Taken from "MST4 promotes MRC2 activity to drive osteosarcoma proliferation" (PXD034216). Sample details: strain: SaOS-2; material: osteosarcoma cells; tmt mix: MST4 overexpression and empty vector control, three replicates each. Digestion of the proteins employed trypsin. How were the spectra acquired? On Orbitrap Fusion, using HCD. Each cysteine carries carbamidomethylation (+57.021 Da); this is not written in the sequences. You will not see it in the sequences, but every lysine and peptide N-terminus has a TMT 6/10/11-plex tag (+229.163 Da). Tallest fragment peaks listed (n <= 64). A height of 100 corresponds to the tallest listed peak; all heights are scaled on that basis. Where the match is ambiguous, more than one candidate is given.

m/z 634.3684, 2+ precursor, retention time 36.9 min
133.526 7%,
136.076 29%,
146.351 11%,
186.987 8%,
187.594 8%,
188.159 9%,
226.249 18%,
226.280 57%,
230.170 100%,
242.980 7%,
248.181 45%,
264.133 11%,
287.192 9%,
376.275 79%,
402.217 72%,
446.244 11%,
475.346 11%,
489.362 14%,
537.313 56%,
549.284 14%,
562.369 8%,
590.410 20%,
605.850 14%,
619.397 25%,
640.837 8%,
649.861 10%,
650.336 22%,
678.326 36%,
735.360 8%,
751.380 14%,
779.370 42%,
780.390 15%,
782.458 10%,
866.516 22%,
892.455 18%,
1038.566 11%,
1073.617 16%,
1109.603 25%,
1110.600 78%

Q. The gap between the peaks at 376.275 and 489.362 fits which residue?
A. Spacing 113.087 -> leucine or isoleucine (L/I), residue mass 113.084.

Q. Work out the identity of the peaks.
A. y1 (376.275), y2 (489.362), y3 (590.410), y5 (866.516), b1 (287.192), b2 (402.217), b3 (549.284), b4 (678.326), b5 (779.370), b6 (892.455), a4 (650.336), a5 (751.380), whole tag (230.170)

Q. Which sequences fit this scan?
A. GDFETIK
Confidence: 0.99